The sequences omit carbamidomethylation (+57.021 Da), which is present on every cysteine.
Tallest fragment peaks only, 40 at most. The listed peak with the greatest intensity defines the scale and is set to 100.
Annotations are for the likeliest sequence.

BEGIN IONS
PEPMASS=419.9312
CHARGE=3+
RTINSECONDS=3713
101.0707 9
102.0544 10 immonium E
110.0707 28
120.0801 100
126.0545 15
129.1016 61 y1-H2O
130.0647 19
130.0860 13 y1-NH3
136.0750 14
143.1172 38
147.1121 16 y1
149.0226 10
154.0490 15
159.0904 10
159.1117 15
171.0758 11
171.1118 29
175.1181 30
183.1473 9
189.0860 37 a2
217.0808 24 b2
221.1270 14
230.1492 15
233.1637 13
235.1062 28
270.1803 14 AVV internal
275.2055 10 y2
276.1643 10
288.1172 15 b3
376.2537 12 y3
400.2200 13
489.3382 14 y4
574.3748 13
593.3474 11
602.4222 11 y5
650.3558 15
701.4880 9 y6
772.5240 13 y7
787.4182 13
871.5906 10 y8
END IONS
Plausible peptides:
1) SEAVVAVLLTKK, 99%
Modified residues: none; Elemental formula: C57H104N14O17; Error: +1.1 ppm; Matched intensity: 35%; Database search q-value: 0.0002; From protein: Fatty acid synthase (Fasn, P19096); Position in protein: 225-236; Protein's organism: Mus musculus; Order taken from the database: S1-E2

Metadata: Organism: Mus musculus. Sample conditions: strain: RAW264.7; material: small extracellular vesicles from maturing osteoclasts; treatment: RANKL 100 ng/mL and M-CSF 10 ng/mL; medium: alpha-MEM with 10% FBS; extract: 100,000 g pellet, tryptic digest. Protease: trypsin. The mass spectrometer used for acquisition was Q Exactive.